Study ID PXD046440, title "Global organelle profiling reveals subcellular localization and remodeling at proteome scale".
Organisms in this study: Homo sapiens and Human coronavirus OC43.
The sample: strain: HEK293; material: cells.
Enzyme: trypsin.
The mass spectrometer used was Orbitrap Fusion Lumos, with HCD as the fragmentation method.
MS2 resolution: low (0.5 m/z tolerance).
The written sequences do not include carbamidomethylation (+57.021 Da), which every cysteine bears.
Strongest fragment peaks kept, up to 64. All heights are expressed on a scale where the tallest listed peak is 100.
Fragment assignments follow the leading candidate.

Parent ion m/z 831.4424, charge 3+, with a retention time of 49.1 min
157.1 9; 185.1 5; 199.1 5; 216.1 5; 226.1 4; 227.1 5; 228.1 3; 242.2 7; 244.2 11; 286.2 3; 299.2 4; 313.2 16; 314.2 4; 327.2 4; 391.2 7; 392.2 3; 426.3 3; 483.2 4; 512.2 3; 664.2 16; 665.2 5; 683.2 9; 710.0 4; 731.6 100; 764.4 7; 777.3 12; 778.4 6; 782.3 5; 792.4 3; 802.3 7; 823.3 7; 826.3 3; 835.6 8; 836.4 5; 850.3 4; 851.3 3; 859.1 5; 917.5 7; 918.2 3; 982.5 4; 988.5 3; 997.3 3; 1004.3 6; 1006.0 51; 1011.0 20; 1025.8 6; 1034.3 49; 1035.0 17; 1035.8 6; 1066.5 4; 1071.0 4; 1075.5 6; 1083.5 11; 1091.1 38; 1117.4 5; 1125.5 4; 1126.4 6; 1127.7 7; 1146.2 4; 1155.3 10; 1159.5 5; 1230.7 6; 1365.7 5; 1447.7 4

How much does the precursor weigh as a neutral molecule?
By the relation M = (m/z − 1.00728) × 3, M is 2491.305 Da.

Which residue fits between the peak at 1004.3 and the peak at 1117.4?
Observed 113.1, residue mass 113.1, matched to leucine or isoleucine (L/I).

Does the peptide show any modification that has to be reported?
No reportable modification.

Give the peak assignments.
391.2 is y3+; 664.2 is y6+; 777.3 is y7+; 1004.3 is y9+; 1117.4 is y10+; 835.6 is y16++; 1006.0 is y19++; 1034.3 is y20++; 185.1 is b2+; 313.2 is b3+; 426.3 is b4+; 483.2 is b5+; 823.3 is b8+; 1159.5 is b23++; 286.2 is y2-H2O+; 157.1 is a2+ or y1-H2O+; 665.2 is y6+ 13C; 778.4 is y7+ 13C

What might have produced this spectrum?
ALQLGPSRPPTGEALNLLGTDSER [99%]

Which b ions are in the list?
b2, b3, b4, b5, b8 and b23.

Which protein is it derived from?
ATP-binding cassette sub-family C member 10 (ABCC10, Q5T3U5, Homo sapiens), residues 367 to 390.